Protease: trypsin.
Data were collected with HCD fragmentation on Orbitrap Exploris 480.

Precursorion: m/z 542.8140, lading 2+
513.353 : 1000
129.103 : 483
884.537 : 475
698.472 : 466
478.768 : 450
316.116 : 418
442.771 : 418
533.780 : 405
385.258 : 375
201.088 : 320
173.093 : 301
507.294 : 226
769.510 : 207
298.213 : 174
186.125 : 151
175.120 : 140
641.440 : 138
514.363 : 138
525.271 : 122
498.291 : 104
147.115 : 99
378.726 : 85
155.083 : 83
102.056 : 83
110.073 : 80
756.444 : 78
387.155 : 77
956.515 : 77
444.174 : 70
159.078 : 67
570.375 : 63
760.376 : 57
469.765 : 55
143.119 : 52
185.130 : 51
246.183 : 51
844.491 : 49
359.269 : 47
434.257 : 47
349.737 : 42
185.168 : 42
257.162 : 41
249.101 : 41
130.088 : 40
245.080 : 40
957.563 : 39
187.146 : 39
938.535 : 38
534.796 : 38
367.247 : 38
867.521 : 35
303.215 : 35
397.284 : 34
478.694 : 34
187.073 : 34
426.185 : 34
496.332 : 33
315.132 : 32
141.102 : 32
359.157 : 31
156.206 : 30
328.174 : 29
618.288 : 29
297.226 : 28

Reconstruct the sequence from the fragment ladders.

The precursor, m/z 542.8140 with charge state 2+, has neutral mass 1083.613 Da.

y ions read from the C-terminal end; the starting point is water plus a proton (19.018):
y1 147.115: +128.097 = K
y2 303.215: +156.100 = R
y4 513.353: +210.138 = perhaps L/I + P (order unknown)
y5 641.440: +128.087 = K
y6 698.472: +57.032 = G
y7 769.510: +71.038 = A
y8 884.537: +115.027 = D
Taking the last y ion from MH+ leaves 200.08 = perhaps A + E (order unknown)

Take a proton (1.007) as the start and read the b series from the N-terminus:
b2 201.088: +200.081 = perhaps A + E, or C + P (order unknown)
b3 316.116: +115.028 = D
b4 387.155: +71.039 = A
b5 444.174: +57.019 = G

Together the steps give <gap 200.081>DAGK<gap 210.138>RK, with each open stretch written as its mass.

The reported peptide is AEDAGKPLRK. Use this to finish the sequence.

Gap 200.081 -> AE (200.080)
Gap 210.138 -> PL (210.137)
Peptide mass: 1083.604 Da (calculated).

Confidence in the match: confident
Fragment matches: Imm-E at 102.056; y1-H2O at 129.103; y1-NH3 at 130.088; y1 at 147.115; internal-DA-CO at 159.078; a2 at 173.093; internal-GK at 186.125; internal-DA at 187.073; b2 at 201.088; internal-ED at 245.080; internal-AGK at 257.162; y2 at 303.215; b3 at 316.116; y6^2 at 349.737; a4 at 359.157; internal-PLR at 367.247; y7^2 at 385.258; b4 at 387.155; y8-NH3^2 at 434.257; y8^2 at 442.771; b5 at 444.174; b9^2 at 469.765; y4-NH3 at 496.332; y9-H2O^2 at 498.291; y9^2 at 507.294; y4 at 513.353; y5 at 641.440; y6 at 698.472; y7 at 769.510; y8-NH3 at 867.521; y8 at 884.537